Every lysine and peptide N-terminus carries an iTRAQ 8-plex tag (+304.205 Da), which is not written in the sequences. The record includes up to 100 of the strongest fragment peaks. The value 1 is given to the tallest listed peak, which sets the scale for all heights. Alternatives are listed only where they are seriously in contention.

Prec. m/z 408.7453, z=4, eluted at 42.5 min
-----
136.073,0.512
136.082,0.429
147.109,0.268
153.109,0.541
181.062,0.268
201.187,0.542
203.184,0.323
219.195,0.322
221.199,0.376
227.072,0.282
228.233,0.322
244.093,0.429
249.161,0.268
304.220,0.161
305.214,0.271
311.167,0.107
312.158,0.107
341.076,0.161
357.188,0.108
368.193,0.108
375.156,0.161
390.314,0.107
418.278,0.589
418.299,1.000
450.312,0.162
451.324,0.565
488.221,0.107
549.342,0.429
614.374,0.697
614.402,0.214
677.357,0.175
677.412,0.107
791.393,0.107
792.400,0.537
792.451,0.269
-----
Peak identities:
* 451.324 = y1
* 614.374 = y2
* 418.299 = b1
* 549.342 = b2
* 677.412 = b3
* 792.400 = b4
* 390.314 = a1
* 488.221 = internal MQDI
* 305.214 = whole tag
Peptide: IMQDIIYK (prob. 99%)
Modified residues: only the fixed ones
Formula: C61[13C]14H126N16[15N]2O19S
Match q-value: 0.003
Protein match: Small ribosomal subunit protein eS1 (rps3ae, A0A097QVS8)
Residues: 144-151
Taxon: Thermococcus eurythermalis
Residues whose order the peaks leave open: none

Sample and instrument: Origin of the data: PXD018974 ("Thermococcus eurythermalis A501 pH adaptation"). Source organism: Thermococcus eurythermalis. Cells lysed in urea/thiourea/CHAPS buffer, reduced, alkylated and acetone-precipitated; trypsin digest; 8-plex iTRAQ labelling; SCX fractionation into 20 fractions; nano-LC C18 reversed-phase, TripleTOF 5600, IDA positive mode. Recorded for this sample: strain: A501; material: cells; medium: Thermococcales rich medium; time: mid-exponential phase; mixed conditions: pH 4, pH 7 (control), pH 9; genome: CP008887-CP008888. Digested with trypsin. Acquisition was done on TripleTOF 5600.